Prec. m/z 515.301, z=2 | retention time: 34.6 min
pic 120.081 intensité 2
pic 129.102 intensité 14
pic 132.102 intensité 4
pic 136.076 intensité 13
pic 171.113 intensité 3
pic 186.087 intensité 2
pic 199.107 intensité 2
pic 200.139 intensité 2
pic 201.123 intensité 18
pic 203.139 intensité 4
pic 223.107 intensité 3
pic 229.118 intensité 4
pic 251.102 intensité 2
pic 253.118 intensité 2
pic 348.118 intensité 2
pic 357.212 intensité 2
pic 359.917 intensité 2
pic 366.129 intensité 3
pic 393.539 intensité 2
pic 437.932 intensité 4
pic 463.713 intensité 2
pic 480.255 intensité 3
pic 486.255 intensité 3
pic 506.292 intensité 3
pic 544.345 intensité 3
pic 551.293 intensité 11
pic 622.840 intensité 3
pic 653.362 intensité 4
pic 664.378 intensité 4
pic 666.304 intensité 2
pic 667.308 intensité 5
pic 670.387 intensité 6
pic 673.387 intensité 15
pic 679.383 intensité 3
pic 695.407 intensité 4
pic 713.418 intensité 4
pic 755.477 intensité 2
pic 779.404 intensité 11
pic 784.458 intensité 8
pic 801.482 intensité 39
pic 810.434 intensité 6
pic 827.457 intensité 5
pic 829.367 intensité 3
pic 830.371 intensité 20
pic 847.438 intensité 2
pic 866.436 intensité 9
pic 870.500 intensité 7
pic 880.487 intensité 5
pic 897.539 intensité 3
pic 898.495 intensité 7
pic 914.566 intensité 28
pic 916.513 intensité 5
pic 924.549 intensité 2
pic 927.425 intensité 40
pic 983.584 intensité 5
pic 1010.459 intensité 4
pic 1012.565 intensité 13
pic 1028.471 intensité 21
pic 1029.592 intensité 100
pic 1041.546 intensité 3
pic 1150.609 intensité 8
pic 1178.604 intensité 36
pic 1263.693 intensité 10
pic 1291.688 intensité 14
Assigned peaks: prec at 1029.592 | y7 at 801.482 | y8 at 914.566 | a2 at 201.123 | y6 at 673.387 | y7-NH3 at 784.458 | a8 at 870.500 | b8 at 898.495 | b7-NH3 at 810.434 | b7 at 827.457 | b8-H2O at 880.487 | b6 at 713.418 | b6-H2O at 695.407 | y1 at 132.102 | b2 at 229.118 | y2 at 203.139 | b4 at 486.255 | y5 at 544.345 | prec-H2O²⁺ at 506.292 | y8-NH3 at 897.539 | b3 at 357.212
Possible identities:
* DLKEKVNAL, probability 0.80
* DLKEKVNAI, probability 0.20
Precursor neutral mass: 1028.587 Da

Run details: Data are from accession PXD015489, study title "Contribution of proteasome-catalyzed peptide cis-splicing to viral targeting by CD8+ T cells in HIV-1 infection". In terms of species, the sample is from Homo sapiens. The study asks whether proteasome-catalyzed peptide cis-splicing generates HLA class I-bound HIV-1 epitopes on infected cells. HLA-I peptides were immunoprecipitated from HIV-1-infected and uninfected human cell lines (C8166 T cells and CD4.221 single HLA allele transfectants) and sequenced de novo by LC-MS/MS to find spliced viral peptides. Sample details: strain: C8166; material: T cell line cells; treatment: uninfected; extract: HLA class I-bound peptides (W6/32 immunoprecipitation). Enzyme: none (no digestion step). Measured on Orbitrap Fusion Lumos.